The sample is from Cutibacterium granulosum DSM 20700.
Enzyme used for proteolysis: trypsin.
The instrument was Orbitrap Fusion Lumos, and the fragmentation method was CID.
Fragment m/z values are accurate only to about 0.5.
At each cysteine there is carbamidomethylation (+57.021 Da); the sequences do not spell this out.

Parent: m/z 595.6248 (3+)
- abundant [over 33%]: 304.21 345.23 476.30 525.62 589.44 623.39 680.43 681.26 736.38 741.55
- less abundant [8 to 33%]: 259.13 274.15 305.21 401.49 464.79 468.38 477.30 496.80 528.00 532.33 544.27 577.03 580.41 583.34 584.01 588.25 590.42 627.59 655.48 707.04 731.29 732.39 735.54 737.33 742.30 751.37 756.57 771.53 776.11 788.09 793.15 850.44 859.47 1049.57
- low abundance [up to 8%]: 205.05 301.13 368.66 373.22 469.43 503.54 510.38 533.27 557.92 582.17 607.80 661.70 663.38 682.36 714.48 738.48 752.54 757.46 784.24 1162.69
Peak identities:
* 274.15 = y2
* 345.23 = y3
* 476.30 = y4
* 623.39 = y5
* 680.43 = y6
* 751.37 = y7
* 468.38 = y9++
* 496.80 = y10++
* 1049.57 = y11
* 525.62 = y11++
* 627.59 = y13++
* 741.55 = y15++
* 205.05 = b2
* 304.21 = b3
* 532.33 = b5
* 589.44 = b6
* 736.38 = b7
* 850.44 = b9
* 1162.69 = b13
* 655.48 = b14++
* 756.57 = b16++
* 663.38 = y6-NH3
* 732.39 = y15-H2O++
* 544.27 = b12-H2O++
* 373.22 = a4
* 477.30 = y4 13C
* 533.27 = b5 13C
* 590.42 = b6 13C
* 681.26 = y6 13C
* 737.33 = b7 13C
* 752.54 = y7 13C
Candidate: FGVPMGFGGPSAGFMAVR (prob. 0.99)
Modified residues: none; Calculated mass: 1783.8538 Da; Precursor error: -0.7 ppm; Bonds covered: 13 of 17; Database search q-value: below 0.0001; Residues the ladder does not order: F1-G2, P4-M5, P10-S11, V17-R18